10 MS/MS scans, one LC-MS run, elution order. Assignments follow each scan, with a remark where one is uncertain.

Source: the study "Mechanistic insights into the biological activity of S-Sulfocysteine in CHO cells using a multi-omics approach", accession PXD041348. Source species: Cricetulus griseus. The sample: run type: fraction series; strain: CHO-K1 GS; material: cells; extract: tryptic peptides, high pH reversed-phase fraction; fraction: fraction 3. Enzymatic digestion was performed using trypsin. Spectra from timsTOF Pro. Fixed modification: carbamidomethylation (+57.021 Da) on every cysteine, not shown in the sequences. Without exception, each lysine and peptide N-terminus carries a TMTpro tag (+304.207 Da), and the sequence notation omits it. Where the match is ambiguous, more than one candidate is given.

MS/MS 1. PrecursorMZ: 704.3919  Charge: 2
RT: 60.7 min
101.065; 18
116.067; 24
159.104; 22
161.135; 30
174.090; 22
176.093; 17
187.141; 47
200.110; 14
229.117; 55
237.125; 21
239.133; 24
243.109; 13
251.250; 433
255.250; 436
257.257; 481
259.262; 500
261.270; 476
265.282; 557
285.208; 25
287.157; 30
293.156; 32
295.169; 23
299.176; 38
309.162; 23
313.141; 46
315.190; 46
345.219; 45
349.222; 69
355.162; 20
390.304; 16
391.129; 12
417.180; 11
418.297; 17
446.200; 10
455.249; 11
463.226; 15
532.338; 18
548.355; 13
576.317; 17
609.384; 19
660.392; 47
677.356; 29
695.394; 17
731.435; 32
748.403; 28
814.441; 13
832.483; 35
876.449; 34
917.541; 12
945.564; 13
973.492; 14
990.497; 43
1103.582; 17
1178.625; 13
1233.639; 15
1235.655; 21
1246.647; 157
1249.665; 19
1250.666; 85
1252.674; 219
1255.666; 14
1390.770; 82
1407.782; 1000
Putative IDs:
#1 LNQATISSNR | more likely than not
What each peak is: 463.226 y_4, 576.317 y_5, 677.356 y_6, 748.403 y_7, 876.449 y_8, 990.497 y_9, 418.297 b_1, 532.338 b_2, 660.392 b_3, 731.435 b_4, 832.483 b_5, 945.564 b_6, 446.200 y_4-NH3, 390.304 a_1, 695.394 precursor-H2O++, 1407.782 precursor

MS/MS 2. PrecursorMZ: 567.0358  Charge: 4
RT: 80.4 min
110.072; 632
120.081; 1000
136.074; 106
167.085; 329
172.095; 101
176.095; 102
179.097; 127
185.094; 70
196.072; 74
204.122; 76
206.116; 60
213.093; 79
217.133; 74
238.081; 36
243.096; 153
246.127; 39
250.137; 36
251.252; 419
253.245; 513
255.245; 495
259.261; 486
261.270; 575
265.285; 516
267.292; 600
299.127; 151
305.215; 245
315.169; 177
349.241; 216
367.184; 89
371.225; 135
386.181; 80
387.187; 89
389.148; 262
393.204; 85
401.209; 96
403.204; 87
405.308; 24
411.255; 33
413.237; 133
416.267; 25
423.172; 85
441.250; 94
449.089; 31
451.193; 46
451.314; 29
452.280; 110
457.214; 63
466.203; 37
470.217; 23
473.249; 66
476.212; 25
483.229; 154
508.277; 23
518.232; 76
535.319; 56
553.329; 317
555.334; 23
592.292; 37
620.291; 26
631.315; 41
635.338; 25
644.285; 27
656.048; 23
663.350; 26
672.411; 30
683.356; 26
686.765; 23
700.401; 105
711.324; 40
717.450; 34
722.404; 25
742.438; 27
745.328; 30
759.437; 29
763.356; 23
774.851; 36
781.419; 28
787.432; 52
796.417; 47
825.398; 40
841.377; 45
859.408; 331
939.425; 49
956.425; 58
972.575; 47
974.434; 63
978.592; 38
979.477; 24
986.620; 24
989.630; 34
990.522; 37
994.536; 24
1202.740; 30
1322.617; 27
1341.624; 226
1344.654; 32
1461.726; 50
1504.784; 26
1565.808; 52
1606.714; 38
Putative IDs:
#1 FTFSHPNRDPMIDNNR | almost certain
Calculated monoisotopic mass: 2264.1081 Da
Error: +2.6 ppm
Intensity explained: 32%
Bond coverage: 10 of 15
Residues whose order the peaks leave open: P6-R8, P10-M11, N14-R16
What each peak is: 403.204 y_3, 518.232 y_4, 631.315 y_5, 859.408 y_7, 974.434 y_8, 1341.624 y_11, 452.280 b_1, 553.329 b_2, 700.401 b_3, 787.432 b_4, 386.181 y_3-NH3, 745.328 y_6-NH3, 956.425 y_8-H2O, 774.851 y_13-NH3++, 535.319 b_2-H2O, 759.437 a_4, 457.214 internal DPMI, 483.229 internal PNRD, 711.324 internal PNRDPM, 110.072 imm. H, 120.081 imm. F, 305.215 whole tag

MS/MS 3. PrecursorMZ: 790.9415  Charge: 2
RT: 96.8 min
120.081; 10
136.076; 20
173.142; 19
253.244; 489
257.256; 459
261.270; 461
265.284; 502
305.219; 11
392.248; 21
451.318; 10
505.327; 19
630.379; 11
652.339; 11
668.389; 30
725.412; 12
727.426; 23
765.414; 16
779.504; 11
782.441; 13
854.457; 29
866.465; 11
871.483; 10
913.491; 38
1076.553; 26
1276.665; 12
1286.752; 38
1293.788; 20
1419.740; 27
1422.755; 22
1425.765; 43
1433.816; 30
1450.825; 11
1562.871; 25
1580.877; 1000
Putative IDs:
#1 SIYGEKFE | highly likely
Calculated monoisotopic mass: 1579.8743 Da
Error: -3.7 ppm
Intensity explained: 37%
Bond coverage: 7 of 7
Residues whose order the peaks leave open: none
What each peak is: 727.426 y_3, 913.491 y_5, 1076.553 y_6, 392.248 b_1, 505.327 b_2, 668.389 b_3, 725.412 b_4, 854.457 b_5, 1286.752 b_6, 1433.816 b_7, 1580.877 precursor, 120.081 imm. F, 136.076 imm. Y

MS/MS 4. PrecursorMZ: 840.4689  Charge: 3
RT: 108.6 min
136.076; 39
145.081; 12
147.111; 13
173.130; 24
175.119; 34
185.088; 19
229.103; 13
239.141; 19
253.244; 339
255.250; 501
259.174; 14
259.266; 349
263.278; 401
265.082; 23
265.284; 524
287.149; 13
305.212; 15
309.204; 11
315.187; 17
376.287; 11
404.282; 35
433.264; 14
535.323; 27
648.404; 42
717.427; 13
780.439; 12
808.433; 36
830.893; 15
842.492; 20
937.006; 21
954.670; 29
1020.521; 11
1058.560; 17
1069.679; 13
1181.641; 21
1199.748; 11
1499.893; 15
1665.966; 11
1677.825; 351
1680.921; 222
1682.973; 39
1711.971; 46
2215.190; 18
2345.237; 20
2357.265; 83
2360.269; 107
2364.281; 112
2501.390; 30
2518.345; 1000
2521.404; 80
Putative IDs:
#1 VMICPDTSLEDAKK | highly likely
Calculated monoisotopic mass: 2518.3957 Da
Error: -4.3 ppm
Intensity explained: 6%
Bond coverage: 7 of 13
Residues whose order the peaks leave open: P5-D6, T7-E10, A12-K14
What each peak is: 954.670 y_3, 1069.679 y_4, 1499.893 y_8, 1711.971 y_10, 1058.560 y_13++, 404.282 b_1, 535.323 b_2, 648.404 b_3, 808.433 b_4, 1020.521 b_6, 376.287 a_1, 780.439 a_4, 305.212 whole tag

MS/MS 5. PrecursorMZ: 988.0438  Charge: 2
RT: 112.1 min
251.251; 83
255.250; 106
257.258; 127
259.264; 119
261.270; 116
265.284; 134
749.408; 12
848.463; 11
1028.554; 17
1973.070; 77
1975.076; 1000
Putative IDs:
#1 SEDIVVGCGGFVK | highly likely
Calculated monoisotopic mass: 1974.0741 Da
Error: -0.6 ppm
Intensity explained: 58%
Bond coverage: 3 of 12
Residues whose order the peaks leave open: S1-I4, G7-K13
What each peak is: 1028.554 y_7, 749.408 b_4, 848.463 b_5, 1975.076 precursor

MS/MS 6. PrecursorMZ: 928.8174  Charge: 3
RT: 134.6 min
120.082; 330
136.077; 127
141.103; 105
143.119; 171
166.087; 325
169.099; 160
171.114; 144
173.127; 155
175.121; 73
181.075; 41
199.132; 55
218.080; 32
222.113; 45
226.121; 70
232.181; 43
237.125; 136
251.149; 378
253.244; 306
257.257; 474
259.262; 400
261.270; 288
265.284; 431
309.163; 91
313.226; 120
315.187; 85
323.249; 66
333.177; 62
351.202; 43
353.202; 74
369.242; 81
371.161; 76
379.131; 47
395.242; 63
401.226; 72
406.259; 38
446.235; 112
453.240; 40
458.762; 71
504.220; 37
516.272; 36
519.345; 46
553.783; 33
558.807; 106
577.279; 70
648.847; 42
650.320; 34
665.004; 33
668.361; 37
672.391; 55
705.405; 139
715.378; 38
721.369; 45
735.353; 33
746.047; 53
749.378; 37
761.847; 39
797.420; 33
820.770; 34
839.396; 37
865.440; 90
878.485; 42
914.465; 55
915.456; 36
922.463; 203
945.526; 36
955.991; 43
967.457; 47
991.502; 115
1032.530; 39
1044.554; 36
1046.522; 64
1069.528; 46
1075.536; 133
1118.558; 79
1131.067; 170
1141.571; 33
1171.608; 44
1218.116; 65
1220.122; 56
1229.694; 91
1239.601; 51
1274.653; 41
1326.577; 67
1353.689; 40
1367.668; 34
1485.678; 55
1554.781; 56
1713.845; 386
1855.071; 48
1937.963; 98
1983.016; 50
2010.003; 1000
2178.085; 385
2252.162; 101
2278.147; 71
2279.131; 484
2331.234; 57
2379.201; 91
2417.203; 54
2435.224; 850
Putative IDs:
#1 TLGECGFTSQTARPQAPATVGLAF | almost certain
Calculated monoisotopic mass: 2783.4237 Da
Error: +2.4 ppm
Intensity explained: 44%
Bond coverage: 13 of 23
Residues whose order the peaks leave open: G3-E4, T8-R13, P14-A16, P17-A18, V20-G21
What each peak is: 166.087 y_1, 237.125 y_2, 2379.201 y_23, 406.259 b_1, 519.345 b_2, 705.405 b_4, 865.440 b_5, 922.463 b_6, 1069.528 b_7, 1713.845 b_13, 2010.003 b_16, 2178.085 b_18, 2279.131 b_19, 2435.224 b_21, 1218.116 b_21++, 1274.653 b_22++, 1239.601 b_9-H2O, 1367.668 b_10-H2O, 1131.067 b_19-H2O++, 2417.203 b_21-H2O, 143.119 internal LG-CO, 171.114 internal LG, 120.082 imm. F

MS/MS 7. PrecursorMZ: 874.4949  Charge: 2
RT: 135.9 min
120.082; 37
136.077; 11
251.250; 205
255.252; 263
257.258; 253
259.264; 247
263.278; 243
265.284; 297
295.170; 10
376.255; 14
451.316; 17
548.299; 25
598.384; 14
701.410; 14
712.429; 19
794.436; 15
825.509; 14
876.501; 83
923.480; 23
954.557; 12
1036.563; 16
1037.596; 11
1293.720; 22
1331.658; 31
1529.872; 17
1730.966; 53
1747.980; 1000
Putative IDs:
#1 AGDVFELNFK | highly likely
Calculated monoisotopic mass: 1746.9802 Da
Error: -2.8 ppm
Intensity explained: 41%
Bond coverage: 7 of 9
Residues whose order the peaks leave open: G2-D3, V4-F5
What each peak is: 451.316 y_1, 598.384 y_2, 712.429 y_3, 825.509 y_4, 954.557 y_5, 376.255 b_1, 548.299 b_3, 794.436 b_5, 923.480 b_6, 1036.563 b_7, 1747.980 precursor, 120.082 imm. F

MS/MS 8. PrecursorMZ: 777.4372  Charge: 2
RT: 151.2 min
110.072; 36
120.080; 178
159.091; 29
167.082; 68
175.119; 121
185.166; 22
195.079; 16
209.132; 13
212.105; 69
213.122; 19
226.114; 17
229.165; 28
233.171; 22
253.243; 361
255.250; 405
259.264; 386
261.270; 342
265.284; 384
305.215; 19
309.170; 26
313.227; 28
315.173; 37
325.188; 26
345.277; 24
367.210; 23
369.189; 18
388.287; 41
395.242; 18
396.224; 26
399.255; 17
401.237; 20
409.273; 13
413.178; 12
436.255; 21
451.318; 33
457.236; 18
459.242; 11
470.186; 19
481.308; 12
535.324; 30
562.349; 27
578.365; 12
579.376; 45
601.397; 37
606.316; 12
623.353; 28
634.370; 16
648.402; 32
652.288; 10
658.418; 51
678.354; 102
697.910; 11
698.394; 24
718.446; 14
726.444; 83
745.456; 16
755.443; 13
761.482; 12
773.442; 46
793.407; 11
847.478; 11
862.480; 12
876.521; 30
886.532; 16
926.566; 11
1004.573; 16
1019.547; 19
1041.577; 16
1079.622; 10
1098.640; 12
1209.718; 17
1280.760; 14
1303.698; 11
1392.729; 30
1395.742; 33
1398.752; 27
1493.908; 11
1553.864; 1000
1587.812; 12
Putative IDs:
#1 MVIIDQFIDR | more likely than not
What each peak is: 175.119 y_1, 678.354 y_5, 1019.547 y_8, 436.255 b_1, 535.324 b_2, 648.402 b_3, 761.482 b_4, 876.521 b_5, 1004.573 b_6, 1553.864 precursor, 120.080 imm. F, 305.215 whole tag

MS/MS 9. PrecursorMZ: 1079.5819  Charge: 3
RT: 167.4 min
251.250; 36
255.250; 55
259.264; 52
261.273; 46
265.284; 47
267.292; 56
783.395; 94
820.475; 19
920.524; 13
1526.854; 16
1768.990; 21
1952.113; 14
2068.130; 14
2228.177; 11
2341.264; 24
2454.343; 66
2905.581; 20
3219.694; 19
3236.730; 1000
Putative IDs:
#1 KDGSASGTTLLEALDCILPPTRPTD | highly likely
Calculated monoisotopic mass: 3235.7255 Da
Error: -0.5 ppm
Intensity explained: 80%
Bond coverage: 9 of 24
Residues whose order the peaks leave open: K1-L10, L14-D15, P19-R22, P23-D25
What each peak is: 783.395 y_7, 1526.854 b_10, 820.475 b_11++, 1768.990 b_12, 920.524 b_13++, 2068.130 b_15, 2228.177 b_16, 2341.264 b_17, 2454.343 b_18, 2905.581 b_22, 3236.730 precursor

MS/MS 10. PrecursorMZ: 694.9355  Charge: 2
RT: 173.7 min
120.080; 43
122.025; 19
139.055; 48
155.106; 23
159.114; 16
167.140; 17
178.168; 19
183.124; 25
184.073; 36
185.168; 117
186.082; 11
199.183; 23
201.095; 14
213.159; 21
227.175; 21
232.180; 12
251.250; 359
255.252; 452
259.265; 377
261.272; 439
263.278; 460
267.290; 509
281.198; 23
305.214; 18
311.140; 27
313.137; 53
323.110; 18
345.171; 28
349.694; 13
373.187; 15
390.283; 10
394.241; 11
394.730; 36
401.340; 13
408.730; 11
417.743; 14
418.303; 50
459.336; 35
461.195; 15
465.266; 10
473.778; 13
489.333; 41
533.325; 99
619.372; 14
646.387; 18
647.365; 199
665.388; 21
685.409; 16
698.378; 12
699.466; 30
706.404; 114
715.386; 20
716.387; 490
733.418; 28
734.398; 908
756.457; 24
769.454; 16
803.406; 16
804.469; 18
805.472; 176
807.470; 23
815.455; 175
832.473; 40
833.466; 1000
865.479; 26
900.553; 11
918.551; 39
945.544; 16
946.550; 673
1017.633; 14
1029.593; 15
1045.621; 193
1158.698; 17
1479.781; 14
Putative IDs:
#1 IDNSVLVLIV | almost certain
Calculated monoisotopic mass: 1387.8611 Da
Error: -3.4 ppm
Intensity explained: 53%
Bond coverage: 8 of 9
Residues whose order the peaks leave open: I9-V10
What each peak is: 418.303 b_1, 533.325 b_2, 647.365 b_3, 734.398 b_4, 833.466 b_5, 946.550 b_6, 1045.621 b_7, 1158.698 b_8, 213.159 y_2-H2O, 716.387 b_4-H2O, 815.455 b_5-H2O, 619.372 a_3, 706.404 a_4, 805.472 a_5, 918.551 a_6, 227.175 internal LI, 305.214 whole tag